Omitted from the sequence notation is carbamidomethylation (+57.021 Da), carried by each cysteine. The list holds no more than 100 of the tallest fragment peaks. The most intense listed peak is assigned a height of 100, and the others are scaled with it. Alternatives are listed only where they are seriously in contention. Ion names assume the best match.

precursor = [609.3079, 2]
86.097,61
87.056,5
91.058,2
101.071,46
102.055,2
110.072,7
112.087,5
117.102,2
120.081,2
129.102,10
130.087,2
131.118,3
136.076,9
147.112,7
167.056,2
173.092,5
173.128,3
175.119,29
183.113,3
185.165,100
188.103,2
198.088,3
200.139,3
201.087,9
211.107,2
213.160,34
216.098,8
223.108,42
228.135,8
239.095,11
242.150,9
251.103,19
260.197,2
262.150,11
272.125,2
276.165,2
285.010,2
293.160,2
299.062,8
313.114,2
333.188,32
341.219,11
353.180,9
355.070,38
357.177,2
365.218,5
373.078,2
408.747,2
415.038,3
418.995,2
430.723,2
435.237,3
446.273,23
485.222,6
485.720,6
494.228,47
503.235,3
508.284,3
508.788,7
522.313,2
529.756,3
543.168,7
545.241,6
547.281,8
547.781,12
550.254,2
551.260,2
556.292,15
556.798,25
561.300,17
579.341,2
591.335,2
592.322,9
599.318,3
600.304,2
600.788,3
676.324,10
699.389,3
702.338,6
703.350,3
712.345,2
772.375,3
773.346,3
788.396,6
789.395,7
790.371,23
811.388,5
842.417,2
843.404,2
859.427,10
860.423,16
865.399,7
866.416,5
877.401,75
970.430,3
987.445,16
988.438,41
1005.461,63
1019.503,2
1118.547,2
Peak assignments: a2 (185.17) | y8 (877.40) | y9 (1005.46) | immonium L/I (86.10) | y9-H2O²⁺ (494.23) | immonium Q (101.07) | y9-NH3 (988.44) | b2 (213.16) | y3 (333.19) | y1 (175.12) | y4 (446.27) | y7 (790.37) | y5 (561.30) | y9-H2O (987.45) | y2 (262.15) | b3 (341.22) | y6 (676.32) | int. IQ (242.15) | int. QS (216.10) | immonium N (87.06) | immonium R-NH3 (112.09) | y9²⁺ (503.24) | int. QS-H2O (198.09) | y7-NH3 (773.35) | y10-NH3²⁺ (551.26) | y10 (1118.55) | p-H2O²⁺ (600.30) | int. QS-CO (188.10)
Candidate: VIQSNDDIASR, 99%
Formula: C49H84N16O20; Calculated monoisotopic mass: 1216.6048 Da; Matched intensity: 61%; Species: Homo sapiens; Order not fixed by the main ion series: none

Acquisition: The origin of the sample is Homo sapiens. Sample conditions: run type: fraction series; strain: Hep3B; material: cells; health: hepatocellular carcinoma; method: Q Exactive, data-dependent LC-MS/MS; fraction: fraction 20. Fragmentation: HCD.